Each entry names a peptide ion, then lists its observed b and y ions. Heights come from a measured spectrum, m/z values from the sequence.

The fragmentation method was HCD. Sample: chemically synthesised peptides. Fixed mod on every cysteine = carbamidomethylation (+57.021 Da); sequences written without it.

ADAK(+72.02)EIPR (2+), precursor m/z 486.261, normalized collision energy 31
175.119 50 y1
187.071 43 b2
258.108 12 b3
272.172 88 y2
357.711 19 y5(2+)
385.256 29 y3
393.229 26 y6(2+)
450.743 1 y7(2+)
458.225 12 b4
514.298 100 y4
587.267 7 b5
700.351 1 b6
714.414 49 y5
785.452 35 y6
900.479 5 y7

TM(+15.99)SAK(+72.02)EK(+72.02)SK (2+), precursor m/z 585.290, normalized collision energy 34
147.113 9 y1
234.145 12 y2
249.090 28 b2
434.261 17 y3
563.304 8 y4
763.420 29 y5
834.457 17 y6
921.489 100 y7

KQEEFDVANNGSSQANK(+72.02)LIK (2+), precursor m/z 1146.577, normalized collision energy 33
147.113 21 y1
257.161 17 b2
260.197 39 y2
373.281 19 y3
386.203 42 b3
515.246 26 b4
573.397 35 y4
662.314 15 b5
687.440 40 y5
758.477 32 y6
777.341 77 b6
876.410 59 b7
947.447 26 b8
960.440 22 b17(2+)
973.568 33 y8
1117.621 51 y10
1175.533 20 b10
1231.664 29 y11
1345.707 34 y12
1416.744 100 y13
1515.812 29 y14
1630.839 36 y15
1777.908 18 y16

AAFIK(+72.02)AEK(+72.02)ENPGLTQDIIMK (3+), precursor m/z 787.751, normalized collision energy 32
143.081 27 b2
147.113 67 y1
196.122 1 y3(2+)
278.153 44 y2
290.150 81 b3
374.207 9 y6(2+)
391.237 24 y3
403.234 31 b4
481.273 3 y8(2+)
502.277 3 b8(2+)
504.321 11 y4
509.784 6 y9(2+)
558.310 78 y10(2+)
603.350 26 b5
619.348 24 y5
672.346 1 b11(2+)
674.387 22 b6
747.407 17 y6
803.430 8 b7
807.922 1 b14(2+)
848.455 67 y7
961.539 37 y8
1003.546 11 b8
1018.560 18 y9
1042.549 10 b18(2+)
1115.613 100 y10
1132.589 22 b9
1145.604 1 y19(2+)
1229.656 1 y11
1246.631 6 b10
1358.698 1 y12
1400.706 3 b12
1513.790 1 b13

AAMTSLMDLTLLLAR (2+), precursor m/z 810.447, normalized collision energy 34
143.081 22 b2
175.119 35 y1
246.156 13 y2
274.122 12 b3
359.240 12 y3
375.170 9 b4
462.202 6 b5
472.324 15 y4
585.408 9 y5
686.456 24 y6
799.540 43 y7
914.567 68 y8
1045.607 100 y9
1158.692 45 y10
1245.724 49 y11
1346.771 34 y12

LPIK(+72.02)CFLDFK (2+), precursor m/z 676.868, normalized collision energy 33
147.113 46 y1
211.144 54 b2
294.181 100 y2
324.228 6 b3
409.208 20 y3
522.292 9 y4
524.344 13 b4
571.799 4 y8(2+)
669.361 17 y5

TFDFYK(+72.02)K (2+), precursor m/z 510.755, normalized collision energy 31
147.113 42 y1
249.123 18 b2
329.184 2 y4(2+)
347.229 30 y2
364.150 11 b3
460.232 5 y6(2+)
510.292 100 y3
657.361 20 y4
772.388 78 y5
919.456 7 y6

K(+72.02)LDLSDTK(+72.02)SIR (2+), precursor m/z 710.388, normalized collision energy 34
175.119 18 y1
288.203 3 y2
314.207 16 b2
375.235 6 y3
429.234 43 b3
575.351 5 y4
676.399 22 y5
791.426 16 y6
845.425 1 b7
878.458 49 y7
991.542 26 y8
1106.569 100 y9
1219.653 23 y10

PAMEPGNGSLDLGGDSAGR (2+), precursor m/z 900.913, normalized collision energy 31
169.097 100 b2
175.119 16 y1
232.140 3 y2
300.138 70 b3
303.178 4 y3
390.210 45 y4
429.180 69 b4
505.237 4 y5
526.233 1 b5
562.258 9 y6
619.279 22 y7
638.300 2 y14(2+)
732.363 39 y8
754.319 2 b8
847.390 14 y9
960.474 11 y10
1047.506 9 y11
1104.528 39 y12
1239.567 1 b13
1296.589 2 b14

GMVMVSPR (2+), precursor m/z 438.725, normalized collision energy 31
175.119 24 y1
189.069 58 b2
229.640 1 y4(2+)
272.172 7 y2
288.138 23 b3
295.160 9 y5(2+)
344.694 2 y6(2+)
359.204 35 y3
419.178 3 b4
458.272 70 y4
518.247 2 b5
589.313 100 y5
605.279 1 b6
688.381 44 y6
702.331 3 b7
819.422 1 y7